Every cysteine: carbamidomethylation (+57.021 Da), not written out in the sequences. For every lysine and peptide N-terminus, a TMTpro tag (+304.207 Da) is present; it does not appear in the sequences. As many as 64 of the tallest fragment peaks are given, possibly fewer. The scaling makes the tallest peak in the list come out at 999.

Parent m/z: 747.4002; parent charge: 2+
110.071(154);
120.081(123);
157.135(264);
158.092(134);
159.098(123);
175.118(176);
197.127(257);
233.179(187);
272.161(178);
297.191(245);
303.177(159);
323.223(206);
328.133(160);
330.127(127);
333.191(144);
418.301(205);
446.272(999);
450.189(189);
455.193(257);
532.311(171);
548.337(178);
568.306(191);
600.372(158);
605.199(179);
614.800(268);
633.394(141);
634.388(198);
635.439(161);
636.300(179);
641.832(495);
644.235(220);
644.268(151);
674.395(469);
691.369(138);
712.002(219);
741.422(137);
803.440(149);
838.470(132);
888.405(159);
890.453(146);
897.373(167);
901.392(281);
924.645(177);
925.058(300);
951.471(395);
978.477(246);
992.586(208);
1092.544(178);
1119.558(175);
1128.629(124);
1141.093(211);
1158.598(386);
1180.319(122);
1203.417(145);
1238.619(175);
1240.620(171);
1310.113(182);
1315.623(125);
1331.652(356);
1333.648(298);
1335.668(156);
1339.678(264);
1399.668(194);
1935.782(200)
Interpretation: WAEELDALSR (very strong)
Modified residues: only the fixed ones; Elemental formula: C60[13C]7H105N15[15N]2O21; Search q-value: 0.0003; Source protein: Protein arginine N-methyltransferase 9 (PRMT9, Q6P2P2); Residues: 73-82; Residues the ladder does not order: W1-E3, E4-D6, L8-S9
Assigned peaks:
446.272	y4
175.118	y1
1119.558	b7
691.369	b3
158.092	y1-NH3

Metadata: The material is from Homo sapiens. Conditions of this sample: run type: fraction series; material: spinal cord tissue; extract: high-pH reversed-phase peptide fraction; fraction: 62. Peptides were produced with trypsin as the protease. How were the spectra acquired? On Orbitrap Astral, using HCD.